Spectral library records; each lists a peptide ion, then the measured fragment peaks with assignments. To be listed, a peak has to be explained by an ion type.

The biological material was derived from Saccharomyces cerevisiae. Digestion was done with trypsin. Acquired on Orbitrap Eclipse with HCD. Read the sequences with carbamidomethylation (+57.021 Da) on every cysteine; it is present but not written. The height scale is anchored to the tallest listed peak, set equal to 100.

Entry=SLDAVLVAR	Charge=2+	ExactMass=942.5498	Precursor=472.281
173.128 ... 80 [a2+]
175.118 ... 14 [y1+]
201.122 ... 19 [b2+]
316.149 ... 23 [b3+]
345.226 ... 7 [y3+]
458.306 ... 36 [y4+]
557.377 ... 26 [y5+]
628.413 ... 31 [y6+]
743.439 ... 100 [y7+]
ID confidence: 0.99

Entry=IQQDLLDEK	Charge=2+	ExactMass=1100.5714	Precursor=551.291
214.154 ... 3 [a2+]
225.123 ... 23 [b2-NH3+]
229.117 ... 4 [int(DL)]
242.150 ... 44 [b2+]
257.125 ... 3 [int(QQ)]
258.145 ... 19 [y2-H2O+]
276.155 ... 40 [y2+]
357.176 ... 9 [int(QDL)]
370.208 ... 6 [b3+]
391.181 ... 33 [y3+]
468.208 ... 14 [b4-NH3+]
485.234 ... 5 [b4+]
485.745 ... 39 [y8-H2O++]
494.744 ... 5 [y8++]
504.266 ... 28 [y4+]
580.308 ... 3 [b5-H2O+]
598.311 ... 3 [b5+]
617.349 ... 25 [y5+]
732.375 ... 41 [y6+]
842.422 ... 25 [y7-H2O+]
843.409 ... 72 [y7-NH3+]
860.432 ... 100 [y7+]
970.473 ... 7 [y8-H2O+]
971.465 ... 56 [y8-NH3+]
988.486 ... 24 [y8+]
ID confidence: 0.99

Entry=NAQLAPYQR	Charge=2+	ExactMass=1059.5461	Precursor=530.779
158.092 ... 22 [a2+]
175.118 ... 17 [y1+]
186.086 ... 13 [b2+]
282.149 ... 8 [y4++]
297.119 ... 12 [b3-NH3+]
314.146 ... 39 [b3+]
427.226 ... 15 [b4+]
546.264 ... 11 [y4-NH3+]
563.293 ... 100 [y4+]
634.330 ... 83 [y5+]
747.411 ... 84 [y6+]
858.438 ... 14 [y7-NH3+]
875.469 ... 35 [y7+]
ID confidence: 0.99

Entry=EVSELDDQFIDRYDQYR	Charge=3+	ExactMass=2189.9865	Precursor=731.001
175.118 ... 6 [y1+]
189.086 ... 7 [int(SE-CO)]
199.071 ... 11 [int(SE-H2O)]
201.123 ... 64 [a2+]
211.107 ... 10 [b2-H2O+]
217.080 ... 20 [int(SE)]
229.117 ... 15 [b2+]
298.138 ... 11 [b3-H2O+]
427.180 ... 8 [b4-H2O+]
450.720 ... 14 [y6++]
466.238 ... 22 [y3+]
564.776 ... 7 [y8++]
638.308 ... 5 [y9++]
693.828 ... 6 [y10-NH3++]
702.336 ... 31 [y10++]
744.326 ... 5 [y5+]
759.849 ... 36 [y11++]
817.364 ... 66 [y12++]
873.906 ... 62 [y13++]
929.906 ... 9 [y14-NH3++]
938.430 ... 20 [y14++]
981.943 ... 100 [y15++]
ID confidence: 0.99

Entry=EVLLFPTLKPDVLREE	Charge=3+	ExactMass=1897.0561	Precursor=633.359
201.122 ... 44 [a2+]
211.108 ... 10 [b2-H2O+]
227.175 ... 10 [int(LL)]
229.117 ... 28 [b2+]
242.185 ... 10 [int(LK)]
324.190 ... 24 [b3-H2O+]
346.176 ... 9 [int(FPT)]
437.274 ... 12 [b4-H2O+]
639.850 ... 14 [y11-H2O++]
645.356 ... 18 [y5+]
648.861 ... 82 [y11++]
722.394 ... 38 [y12++]
778.934 ... 12 [y13++]
835.481 ... 16 [y14++]
835.983 ... 21 [y14++ M+1]
857.432 ... 100 [y7+]
985.539 ... 12 [y8+]
1098.609 ... 14 [y9+]
1199.666 ... 11 [y10+]
1296.719 ... 13 [y11+]
1768.994 ... 10 [y15+]
ID confidence: 0.99